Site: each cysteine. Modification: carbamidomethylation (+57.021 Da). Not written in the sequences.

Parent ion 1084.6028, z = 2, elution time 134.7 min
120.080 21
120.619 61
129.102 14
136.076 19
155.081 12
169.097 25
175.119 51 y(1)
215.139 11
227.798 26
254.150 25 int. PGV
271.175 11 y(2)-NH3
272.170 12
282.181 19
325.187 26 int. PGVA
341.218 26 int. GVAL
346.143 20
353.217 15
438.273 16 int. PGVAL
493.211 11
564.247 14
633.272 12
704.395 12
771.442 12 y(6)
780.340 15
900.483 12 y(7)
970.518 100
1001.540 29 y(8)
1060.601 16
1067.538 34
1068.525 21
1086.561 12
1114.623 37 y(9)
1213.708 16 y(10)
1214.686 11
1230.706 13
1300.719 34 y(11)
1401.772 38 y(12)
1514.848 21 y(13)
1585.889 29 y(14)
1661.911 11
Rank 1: ISEPGVALTSVLTELQQNLR
Posterior probability: 0.99
Mods: none
Molecular formula: C94H162N26O32
Explained intensity: 41%
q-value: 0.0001
Protein match: AP-4 complex subunit epsilon-1 (Ap4e1, Q80V94)
Position in protein: 1043-1062
Order not fixed by the main ion series: I1-V6, L15-L19

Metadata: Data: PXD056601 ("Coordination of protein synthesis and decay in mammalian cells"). Species: Mus musculus. The study asks how changes in global protein synthesis rates alter protein degradation and dilution rates in mammalian cells. It combines live-cell imaging and modelling with label-free proteomics of mouse fibroblasts (NIH/3T3) and mouse embryonic stem cells (CGR8) treated with cycloheximide or DMSO vehicle. Peptides were generated by digestion with trypsin. Note that the data were acquired on Orbitrap Exploris 480 with HCD fragmentation.